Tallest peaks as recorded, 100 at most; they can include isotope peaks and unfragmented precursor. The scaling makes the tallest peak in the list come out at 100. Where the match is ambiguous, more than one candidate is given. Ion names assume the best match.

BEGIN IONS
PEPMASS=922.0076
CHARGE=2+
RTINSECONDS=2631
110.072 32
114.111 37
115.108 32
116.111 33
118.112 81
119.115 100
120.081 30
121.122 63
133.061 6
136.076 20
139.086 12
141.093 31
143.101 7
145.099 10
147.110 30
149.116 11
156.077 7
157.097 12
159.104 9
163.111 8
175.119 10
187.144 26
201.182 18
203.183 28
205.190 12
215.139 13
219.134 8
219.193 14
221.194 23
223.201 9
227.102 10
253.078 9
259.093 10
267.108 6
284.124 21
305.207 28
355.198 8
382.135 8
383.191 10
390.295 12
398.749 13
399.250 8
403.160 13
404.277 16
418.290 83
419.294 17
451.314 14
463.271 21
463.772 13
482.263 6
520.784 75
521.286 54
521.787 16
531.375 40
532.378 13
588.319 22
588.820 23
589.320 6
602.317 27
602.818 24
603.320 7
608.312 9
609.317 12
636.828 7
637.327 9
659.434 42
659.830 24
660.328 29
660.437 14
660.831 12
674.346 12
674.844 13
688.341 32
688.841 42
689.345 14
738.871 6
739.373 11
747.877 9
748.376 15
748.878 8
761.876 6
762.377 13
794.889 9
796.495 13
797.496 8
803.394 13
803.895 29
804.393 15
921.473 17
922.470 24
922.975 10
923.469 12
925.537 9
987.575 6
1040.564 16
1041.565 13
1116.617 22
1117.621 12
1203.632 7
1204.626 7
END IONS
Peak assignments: y1+ = 133.061, b1+ = 404.277, b8+ = 987.575, b9+ = 1116.617, reporter ion = 114.111, reporter ion = 115.108, reporter ion = 116.111, reporter ion = 118.112, reporter ion = 119.115, reporter ion = 121.122, b9+ isotope = 1117.621
Leading candidate: (+304.21)-VTASGPGLEPEGVVIN
Probability: 80%

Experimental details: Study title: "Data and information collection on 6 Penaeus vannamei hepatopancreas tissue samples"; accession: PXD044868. The sample material stems from Penaeus vannamei. Sample details: material: hepatopancreas; treatment: white spot syndrome virus infection; time: 12 h post infection. The digesting enzyme was trypsin. The measurements were made on Q Exactive HF.